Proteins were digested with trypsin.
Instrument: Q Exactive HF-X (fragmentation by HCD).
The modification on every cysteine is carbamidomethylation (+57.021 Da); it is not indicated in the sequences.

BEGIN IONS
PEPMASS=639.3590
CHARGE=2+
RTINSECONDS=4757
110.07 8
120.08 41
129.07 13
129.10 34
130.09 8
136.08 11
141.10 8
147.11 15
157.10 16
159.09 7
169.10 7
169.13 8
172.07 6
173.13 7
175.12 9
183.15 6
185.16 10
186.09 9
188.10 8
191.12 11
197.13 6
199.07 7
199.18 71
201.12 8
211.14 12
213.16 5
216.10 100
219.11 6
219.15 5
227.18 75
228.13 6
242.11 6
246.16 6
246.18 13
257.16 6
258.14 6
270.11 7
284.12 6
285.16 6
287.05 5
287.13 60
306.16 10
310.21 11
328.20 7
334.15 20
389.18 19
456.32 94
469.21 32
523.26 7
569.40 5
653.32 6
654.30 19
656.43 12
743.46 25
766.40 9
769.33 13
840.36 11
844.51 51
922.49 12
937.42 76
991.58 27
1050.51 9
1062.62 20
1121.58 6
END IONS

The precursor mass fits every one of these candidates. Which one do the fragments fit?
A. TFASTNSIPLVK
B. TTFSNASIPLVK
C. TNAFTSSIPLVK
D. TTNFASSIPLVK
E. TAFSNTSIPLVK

Option C.

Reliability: very strong, 99%
Assigned peaks:
120.08  Imm-F
129.10  y1-H2O
130.09  y1-NH3
147.11  y1
173.13  int(SI-CO)
183.15  int(IP-CO)
185.16  int(LV-CO)
186.09  int(NA)
188.10  a2
191.12  int(AF-CO)
199.07  b2-NH3
201.12  int(SI)
211.14  int(IP)
213.16  int(LV)
216.10  b2
219.11  int(AF)
246.18  y2
270.11  b3-NH3
287.13  b3
310.21  int(PLV)
456.32  y4
569.40  y5
656.43  y6
743.46  y7
844.51  y8
991.58  y9
1062.62  y10